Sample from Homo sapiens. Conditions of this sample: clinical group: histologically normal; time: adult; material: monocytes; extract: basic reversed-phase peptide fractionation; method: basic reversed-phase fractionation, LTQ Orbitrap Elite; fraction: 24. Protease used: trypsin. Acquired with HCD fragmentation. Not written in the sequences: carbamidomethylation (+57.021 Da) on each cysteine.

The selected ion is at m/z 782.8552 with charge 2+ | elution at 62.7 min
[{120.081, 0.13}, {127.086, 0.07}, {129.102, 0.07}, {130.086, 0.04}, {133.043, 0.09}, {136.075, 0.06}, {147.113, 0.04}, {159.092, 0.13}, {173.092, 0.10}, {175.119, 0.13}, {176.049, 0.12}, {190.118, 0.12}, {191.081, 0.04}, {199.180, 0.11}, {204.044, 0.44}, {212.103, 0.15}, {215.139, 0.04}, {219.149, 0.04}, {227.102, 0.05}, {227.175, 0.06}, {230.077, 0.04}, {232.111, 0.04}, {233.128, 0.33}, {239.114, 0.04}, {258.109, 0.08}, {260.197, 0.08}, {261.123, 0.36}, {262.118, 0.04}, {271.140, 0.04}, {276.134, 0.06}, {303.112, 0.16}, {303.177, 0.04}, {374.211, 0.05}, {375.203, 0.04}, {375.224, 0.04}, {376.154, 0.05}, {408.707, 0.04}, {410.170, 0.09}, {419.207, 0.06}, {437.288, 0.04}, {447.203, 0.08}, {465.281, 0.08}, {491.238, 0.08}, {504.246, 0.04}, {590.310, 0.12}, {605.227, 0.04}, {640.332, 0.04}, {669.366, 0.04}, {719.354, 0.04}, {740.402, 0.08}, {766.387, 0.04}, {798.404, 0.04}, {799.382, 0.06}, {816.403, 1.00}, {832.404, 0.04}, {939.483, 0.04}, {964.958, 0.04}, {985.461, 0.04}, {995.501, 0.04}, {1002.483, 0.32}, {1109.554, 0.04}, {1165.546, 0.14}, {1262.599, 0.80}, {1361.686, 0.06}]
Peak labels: 175.119 y1 +R | 303.177 y2 +Q | 491.238 y4 +GM | 590.310 y5 +V | 719.354 y6 +E | 816.403 y7 +P | 408.707 y7 2+ | 1002.483 y8 +W | 1165.546 y9 +Y | 1262.599 y10 +P | 204.044 b1 +[+43.0058]-C | 303.112 b2 +V | 799.382 y7-NH3 | 985.461 y8-NH3 | 176.049 a1 | 227.102 internal-PE | 233.128 internal-PY-CO | 261.123 internal-PY | 447.203 internal-PYW | 133.043 imm C(cam) | 136.075 imm Y | 159.092 imm W
Putative peptide: [+43.0058]-CVPYWPEVGMQR
Reliability: very high
Formula: C69H101N19O19S2
Source protein: Tyrosine-protein phosphatase non-receptor type 6 (PTPN6, P29350)
Neutral mass: 1563.696 Da
Order not shown by the fragments: G9-M10